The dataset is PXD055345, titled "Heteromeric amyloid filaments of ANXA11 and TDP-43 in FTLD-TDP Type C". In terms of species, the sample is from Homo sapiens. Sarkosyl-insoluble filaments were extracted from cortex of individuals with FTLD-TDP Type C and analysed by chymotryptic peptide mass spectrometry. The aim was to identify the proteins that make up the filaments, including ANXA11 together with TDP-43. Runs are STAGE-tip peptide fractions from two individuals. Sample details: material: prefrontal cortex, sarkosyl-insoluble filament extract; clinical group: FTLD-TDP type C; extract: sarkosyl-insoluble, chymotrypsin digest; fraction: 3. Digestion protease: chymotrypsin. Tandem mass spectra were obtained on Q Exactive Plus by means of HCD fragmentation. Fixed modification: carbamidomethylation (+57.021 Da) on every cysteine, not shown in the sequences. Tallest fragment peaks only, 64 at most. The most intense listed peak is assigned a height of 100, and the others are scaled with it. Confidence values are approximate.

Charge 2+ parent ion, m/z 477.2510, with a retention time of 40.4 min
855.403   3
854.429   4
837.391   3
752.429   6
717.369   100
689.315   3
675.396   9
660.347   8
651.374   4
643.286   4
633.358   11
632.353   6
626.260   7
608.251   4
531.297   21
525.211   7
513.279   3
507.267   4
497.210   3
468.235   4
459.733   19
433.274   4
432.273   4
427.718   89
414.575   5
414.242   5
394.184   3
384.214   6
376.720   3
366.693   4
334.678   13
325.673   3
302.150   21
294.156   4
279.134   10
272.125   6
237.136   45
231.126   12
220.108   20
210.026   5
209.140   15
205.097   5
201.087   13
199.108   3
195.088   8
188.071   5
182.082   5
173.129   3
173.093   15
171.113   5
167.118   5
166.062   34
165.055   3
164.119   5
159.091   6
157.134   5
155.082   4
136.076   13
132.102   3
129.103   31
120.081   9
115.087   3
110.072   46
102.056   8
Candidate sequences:
* VHGEGLRW [near certain]
Mods: none | Formula: C43H64N14O11 | Mass error: -0.5 ppm | Intensity explained: 46% | Cleavages seen: 4 of 7 | Protein's organism: Homo sapiens
Assignments: E immonium 102.06; H immonium 110.07; W immonium 159.09; int(GL) 171.11; int(HG) 195.09; y1 205.10; a2 209.14; b2 237.14; b3 294.16; b7-NH3^2 366.69; y7^2 427.72; y5 660.35; y6 717.37; y7 854.43